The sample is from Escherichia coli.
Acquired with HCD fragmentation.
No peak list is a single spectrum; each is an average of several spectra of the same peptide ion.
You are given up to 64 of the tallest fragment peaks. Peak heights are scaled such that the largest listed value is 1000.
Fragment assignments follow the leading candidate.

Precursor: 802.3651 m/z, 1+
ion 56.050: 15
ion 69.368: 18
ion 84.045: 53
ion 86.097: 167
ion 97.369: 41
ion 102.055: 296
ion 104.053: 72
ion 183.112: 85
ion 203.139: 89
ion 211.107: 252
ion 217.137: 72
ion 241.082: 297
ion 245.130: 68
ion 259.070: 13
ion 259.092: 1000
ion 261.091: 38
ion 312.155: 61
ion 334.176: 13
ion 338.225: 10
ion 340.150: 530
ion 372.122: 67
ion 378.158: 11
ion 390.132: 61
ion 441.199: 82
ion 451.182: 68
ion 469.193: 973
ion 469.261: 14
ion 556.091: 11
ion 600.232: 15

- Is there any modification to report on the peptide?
  Yes, the peptide is modified: cyclisation to pyroglutamate on Q1.

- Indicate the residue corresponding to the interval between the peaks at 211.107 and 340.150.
  The two peaks differ by 129.043; this matches glutamate (E), residue mass 129.043.

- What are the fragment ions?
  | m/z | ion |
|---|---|
| 84.045 | a_1 |
| 86.097 | immonium L/I |
| 102.055 | immonium E |
| 104.053 | immonium M |
| 183.112 | a_2 |
| 203.139 | y_2 |
| 211.107 | b_2 |
| 217.137 | int. ML-CO |
| 241.082 | int. EE-H2O |
| 245.130 | int. ML |
| 259.092 | int. EE |
| 261.091 | int. EM |
| 312.155 | a_3 |
| 334.176 | y_3 |
| 340.150 | b_3 |
| 372.122 | int. EEM-H2O |
| 390.132 | int. EEM |
| 441.199 | a_4 |
| 451.182 | b_4-H2O |
| 469.193 | b_4 |
| 600.232 | b_5 |

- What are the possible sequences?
  Q(-17.03)VEEMLA
Match confidence: near certain

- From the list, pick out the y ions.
  y2 and y3.

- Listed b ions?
  b2, b3, b4 and b5.

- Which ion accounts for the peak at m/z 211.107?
  That peak, m/z 211.107, is b_2: the first 2 residues (QV), charge 1+.

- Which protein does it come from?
  Large ribosomal subunit protein uL4 (rplD, P60723), residues 195 to 201.